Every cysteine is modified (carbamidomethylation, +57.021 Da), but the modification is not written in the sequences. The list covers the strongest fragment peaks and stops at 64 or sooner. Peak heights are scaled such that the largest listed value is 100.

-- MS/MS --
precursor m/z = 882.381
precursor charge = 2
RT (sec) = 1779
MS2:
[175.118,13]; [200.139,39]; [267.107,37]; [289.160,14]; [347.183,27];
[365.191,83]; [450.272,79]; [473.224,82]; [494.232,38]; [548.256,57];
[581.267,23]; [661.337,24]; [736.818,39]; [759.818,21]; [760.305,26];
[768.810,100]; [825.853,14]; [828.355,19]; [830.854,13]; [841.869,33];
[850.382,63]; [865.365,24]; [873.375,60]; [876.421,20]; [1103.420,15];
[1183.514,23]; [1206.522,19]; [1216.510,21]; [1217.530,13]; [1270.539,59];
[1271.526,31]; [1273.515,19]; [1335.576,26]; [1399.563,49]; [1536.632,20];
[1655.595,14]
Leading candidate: NIHESCM(+15.99)SQIGW(+15.99)NR
Estimated confidence: 0.90
Also possible: none
PTMs: oxidation on M7 and oxidation on W12
Formula: C71H110N24O25S2
Theoretical neutral mass: 1762.7515 Da
Bonds covered: 10 of 13
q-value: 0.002
Protein: Glucose-6-phosphate 1-dehydrogenase (G6PD, P11413)
Order taken from the database: N1-I2, C6-M7, S8-Q9
Fragment assignments: 175.118 y1 | 200.139 a2 | 267.107 int(HE) | 289.160 y2 | 347.183 b3-H2O | 365.191 b3 | 473.224 y3-H2O | 494.232 b4 | 548.256 y4 | 581.267 b5 | 661.337 y5 | 736.818 y12-CH4SO²⁺ | 759.818 y12-H2O²⁺ | 760.305 y12-NH3²⁺ | 768.810 y12²⁺ | 850.382 p-CH4SO²⁺ | 873.375 p-H2O²⁺ | 876.421 y7 | 1103.420 b9 | 1183.514 y9 | 1206.522 y10-CH4SO | 1216.510 b10 | 1270.539 y10 | 1273.515 b11 | 1335.576 y11-CH4SO | 1399.563 y11 | 1536.632 y12

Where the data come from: The sample material stems from Homo sapiens. Recorded for this sample: strain: HEK293T; material: immunoprecipitated Flag-tagged G6PD (gel band); extract: anti-Flag immunoprecipitation, in-gel tryptic digest. The proteins were cleaved with trypsin. Fragmentation by HCD; spectra measured on Q Exactive.